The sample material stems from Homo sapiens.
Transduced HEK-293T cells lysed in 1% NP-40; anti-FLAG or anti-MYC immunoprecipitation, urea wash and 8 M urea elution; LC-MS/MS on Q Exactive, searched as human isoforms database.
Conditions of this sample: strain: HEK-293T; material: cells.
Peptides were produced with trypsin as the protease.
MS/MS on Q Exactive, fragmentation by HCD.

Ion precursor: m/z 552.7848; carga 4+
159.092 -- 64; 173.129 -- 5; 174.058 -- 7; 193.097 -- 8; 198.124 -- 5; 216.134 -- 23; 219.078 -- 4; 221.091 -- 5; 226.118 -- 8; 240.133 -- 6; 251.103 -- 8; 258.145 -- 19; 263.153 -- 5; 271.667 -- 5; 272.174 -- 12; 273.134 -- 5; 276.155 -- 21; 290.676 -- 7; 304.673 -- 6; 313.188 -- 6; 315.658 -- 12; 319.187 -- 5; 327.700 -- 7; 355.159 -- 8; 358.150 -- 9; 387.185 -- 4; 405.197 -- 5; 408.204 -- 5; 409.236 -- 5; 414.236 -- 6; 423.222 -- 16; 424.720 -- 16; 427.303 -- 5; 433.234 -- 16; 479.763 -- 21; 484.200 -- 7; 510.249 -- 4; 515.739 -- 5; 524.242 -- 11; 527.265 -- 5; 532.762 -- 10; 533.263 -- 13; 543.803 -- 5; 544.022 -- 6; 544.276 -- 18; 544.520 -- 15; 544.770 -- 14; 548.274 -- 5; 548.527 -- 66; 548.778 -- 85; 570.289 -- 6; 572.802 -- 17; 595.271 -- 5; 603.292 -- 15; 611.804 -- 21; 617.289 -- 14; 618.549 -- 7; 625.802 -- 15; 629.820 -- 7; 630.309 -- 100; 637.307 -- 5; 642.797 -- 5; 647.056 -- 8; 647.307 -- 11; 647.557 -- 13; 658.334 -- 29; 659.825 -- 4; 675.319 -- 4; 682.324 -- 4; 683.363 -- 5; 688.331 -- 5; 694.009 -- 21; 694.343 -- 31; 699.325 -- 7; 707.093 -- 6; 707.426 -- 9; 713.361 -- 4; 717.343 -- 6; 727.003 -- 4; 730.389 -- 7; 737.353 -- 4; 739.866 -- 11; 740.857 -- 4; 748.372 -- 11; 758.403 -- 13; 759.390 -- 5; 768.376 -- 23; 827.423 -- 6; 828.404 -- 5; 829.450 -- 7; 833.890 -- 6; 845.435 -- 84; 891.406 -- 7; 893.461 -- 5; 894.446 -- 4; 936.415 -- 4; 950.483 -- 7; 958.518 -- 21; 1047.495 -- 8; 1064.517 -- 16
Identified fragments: [(276.16, "y2+"), (405.20, "y3+"), (630.31, "y5+"), (315.66, "y5++"), (758.40, "y6+"), (845.44, "y7+"), (423.22, "y7++"), (958.52, "y8+"), (479.76, "y8++"), (572.80, "y9++"), (629.82, "y10++"), (658.33, "y11++"), (739.87, "y12++"), (768.38, "y13++"), (833.89, "y14++"), (891.41, "y15++"), (637.31, "y16+++"), (694.01, "y18+++"), (427.30, "b4+"), (271.67, "b5++"), (730.39, "b7+"), (893.46, "b8+"), (950.48, "b9+"), (1064.52, "b10+"), (532.76, "b10++"), (625.80, "b11++"), (258.15, "y2-H2O+"), (387.19, "y3-H2O+"), (827.42, "y7-H2O+"), (828.40, "y7-NH3+"), (263.15, "b5-NH3++"), (713.36, "b7-NH3+"), (1047.50, "b10-NH3+"), (617.29, "b11-NH3++"), (717.34, "b13-NH3++"), (548.53, "p-NH3++++"), (193.10, "int GY-CO"), (198.12, "int PQ-CO"), (216.13, "int SK"), (221.09, "int GY"), (226.12, "int PQ"), (313.19, "int SKP"), (355.16, "int PQE"), (358.15, "int GNW"), (414.24, "int GLKD"), (484.20, "int PQEE"), (159.09, "imm W"), (533.26, "b10++ M+1"), (548.78, "p-NH3++++ M+1"), (694.34, "y18+++ M+1")]
Top hit: KGLKDMGYGNWISKPQEEK
ID confidence: very high, 99%
Mods: none; Formula: C98H154N26O30S; Calculated mass: 2207.1045 Da; Error: +2.5 ppm; Intensity explained: 70%; Backbone bonds with an ion: 15 of 18; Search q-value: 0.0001; Source protein: Double-stranded RNA-specific adenosine deaminase (ADAR, P55265)